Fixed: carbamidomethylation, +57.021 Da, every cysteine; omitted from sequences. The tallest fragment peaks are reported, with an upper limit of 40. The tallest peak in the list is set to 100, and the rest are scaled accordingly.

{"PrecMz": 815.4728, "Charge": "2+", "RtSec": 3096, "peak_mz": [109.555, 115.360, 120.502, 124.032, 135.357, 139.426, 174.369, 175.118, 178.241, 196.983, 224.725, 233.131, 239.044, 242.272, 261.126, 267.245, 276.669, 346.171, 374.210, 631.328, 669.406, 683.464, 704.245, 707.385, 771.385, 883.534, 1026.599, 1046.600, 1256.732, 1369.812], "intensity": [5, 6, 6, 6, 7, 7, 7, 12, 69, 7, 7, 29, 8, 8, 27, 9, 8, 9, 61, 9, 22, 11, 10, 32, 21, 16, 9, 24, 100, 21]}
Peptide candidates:
- M(+15.99)ILPIYTLGQPVLR (confidence 0.90)
Modifications: oxidation on M1; Chemical formula: C76H128N18O19S; Monoisotopic mass: 1628.9324 Da; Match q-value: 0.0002; Protein: Peptide deformylase (def, A0A1P8JKZ6); Protein positions: 1-14; Taxon: Prevotella intermedia; Order not shown by the fragments: M1-I2, P4-I5, T7-L8, G9-L13
Interpreted peaks: 175.12: y1 | 233.13: a2 | 261.13: b2 | 374.21: b3 | 669.41: y6 | 883.53: y8 | 1046.60: y9 | 1256.73: y11 | 1369.81: y12

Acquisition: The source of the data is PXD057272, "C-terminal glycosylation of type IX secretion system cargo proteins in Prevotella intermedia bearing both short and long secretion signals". Taxonomy: Prevotella intermedia ATCC 25611 = DSM 20706. Recorded for this sample: strain: ATCC 25611; medium: brain-heart infusion and tryptic soy broth with hemin, vitamin K and cysteine; time: 24 h growth. Enzyme used for proteolysis: trypsin. Acquisition: HCD on Orbitrap Fusion Lumos.